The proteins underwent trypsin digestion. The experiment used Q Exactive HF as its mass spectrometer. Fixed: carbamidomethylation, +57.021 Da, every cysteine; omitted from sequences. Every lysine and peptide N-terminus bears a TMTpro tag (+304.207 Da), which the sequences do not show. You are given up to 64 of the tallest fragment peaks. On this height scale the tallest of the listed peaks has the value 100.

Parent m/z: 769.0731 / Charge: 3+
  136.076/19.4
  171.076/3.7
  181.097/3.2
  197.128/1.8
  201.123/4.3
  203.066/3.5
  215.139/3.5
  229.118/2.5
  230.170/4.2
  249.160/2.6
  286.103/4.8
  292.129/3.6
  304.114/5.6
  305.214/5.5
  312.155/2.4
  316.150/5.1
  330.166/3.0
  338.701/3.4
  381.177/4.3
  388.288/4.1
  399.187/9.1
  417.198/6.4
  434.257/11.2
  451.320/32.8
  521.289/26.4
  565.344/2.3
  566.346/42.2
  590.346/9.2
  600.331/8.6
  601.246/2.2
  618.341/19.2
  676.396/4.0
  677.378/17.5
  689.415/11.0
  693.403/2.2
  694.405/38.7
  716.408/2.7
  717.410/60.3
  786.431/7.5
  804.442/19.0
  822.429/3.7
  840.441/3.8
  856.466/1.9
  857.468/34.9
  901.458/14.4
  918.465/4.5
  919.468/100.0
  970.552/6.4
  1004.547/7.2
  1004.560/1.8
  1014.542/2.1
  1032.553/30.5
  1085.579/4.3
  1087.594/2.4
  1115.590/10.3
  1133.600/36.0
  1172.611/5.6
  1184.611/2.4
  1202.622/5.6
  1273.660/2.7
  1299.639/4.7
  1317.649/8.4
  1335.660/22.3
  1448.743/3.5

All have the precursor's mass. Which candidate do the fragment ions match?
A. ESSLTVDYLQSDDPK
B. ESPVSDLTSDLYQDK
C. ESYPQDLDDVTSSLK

Chosen: B (ESPVSDLTSDLYQDK). b and y ion matches: 3 for A, 18 for B and 3 for C.

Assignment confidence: 0.99
Explained peaks: [(451.320, "y1"), (566.346, "y2"), (694.405, "y3"), (857.468, "y4"), (970.552, "y5"), (1085.579, "y6"), (1172.611, "y7"), (1273.660, "y8"), (434.257, "b1"), (521.289, "b2"), (618.341, "b3"), (717.410, "b4"), (804.442, "b5"), (919.468, "b6"), (1032.553, "b7"), (1133.600, "b8"), (1335.660, "b10"), (1448.743, "b11"), (676.396, "y3-H2O"), (677.378, "y3-NH3"), (338.701, "y3-H2O++"), (840.441, "y4-NH3"), (600.331, "b3-H2O"), (786.431, "b5-H2O"), (901.458, "b6-H2O"), (1014.542, "b7-H2O"), (1115.590, "b8-H2O"), (1202.622, "b9-H2O"), (1317.649, "b10-H2O"), (590.346, "a3"), (689.415, "a4"), (1004.560, "a7"), (197.128, "int(PV)"), (201.123, "int(DL-CO)"), (203.066, "int(SD)"), (215.139, "int(LT)"), (229.118, "int(DL)"), (286.103, "int(TSD-H2O)"), (292.129, "int(YQ)"), (304.114, "int(TSD)"), (312.155, "int(DLT-H2O)"), (316.150, "int(SDL)"), (330.166, "int(DLT)"), (399.187, "int(PVSD)"), (417.198, "int(SDLT)"), (136.076, "Y immonium"), (305.214, "intact tag")]